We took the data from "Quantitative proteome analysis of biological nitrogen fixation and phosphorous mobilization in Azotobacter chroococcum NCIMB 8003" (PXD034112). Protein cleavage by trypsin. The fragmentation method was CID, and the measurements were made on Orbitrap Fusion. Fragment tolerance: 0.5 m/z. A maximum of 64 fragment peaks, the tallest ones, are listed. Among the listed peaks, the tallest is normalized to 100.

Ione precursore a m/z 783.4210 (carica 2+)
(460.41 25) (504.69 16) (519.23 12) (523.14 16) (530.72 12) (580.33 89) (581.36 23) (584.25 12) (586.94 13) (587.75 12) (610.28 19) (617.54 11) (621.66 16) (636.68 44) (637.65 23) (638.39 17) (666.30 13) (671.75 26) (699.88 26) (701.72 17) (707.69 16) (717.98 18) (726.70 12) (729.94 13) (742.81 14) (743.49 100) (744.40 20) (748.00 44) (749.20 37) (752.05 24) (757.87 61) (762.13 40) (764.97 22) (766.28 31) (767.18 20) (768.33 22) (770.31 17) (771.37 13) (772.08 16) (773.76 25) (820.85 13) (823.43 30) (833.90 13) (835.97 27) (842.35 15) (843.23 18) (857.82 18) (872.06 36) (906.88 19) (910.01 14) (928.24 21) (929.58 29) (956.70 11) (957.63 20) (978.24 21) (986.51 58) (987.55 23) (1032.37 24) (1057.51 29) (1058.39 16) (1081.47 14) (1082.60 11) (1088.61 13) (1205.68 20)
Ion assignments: 460.41 y4, 743.49 y7 +PSV, 929.58 y9 +GE, 986.51 y10 +G, 1057.51 y11 +A, 580.33 b6, 823.43 b9 +GGE, 1205.68 b13, 1088.61 b12-H2O, 581.36 b6 M+1, 744.40 y7 M+1, 987.55 y10 M+1, 1058.39 y11 M+1
Peptide matches:
  [-17.0265]-QIVANAGGEPSVVVDK - 99%
PTMs: cyclisation to pyroglutamate on the N-terminus; Monoisotopic mass: 1564.8097 Da; Precursor mass error: +11.3 ppm; Explained intensity: 31%; Cleavages seen: 6 of 15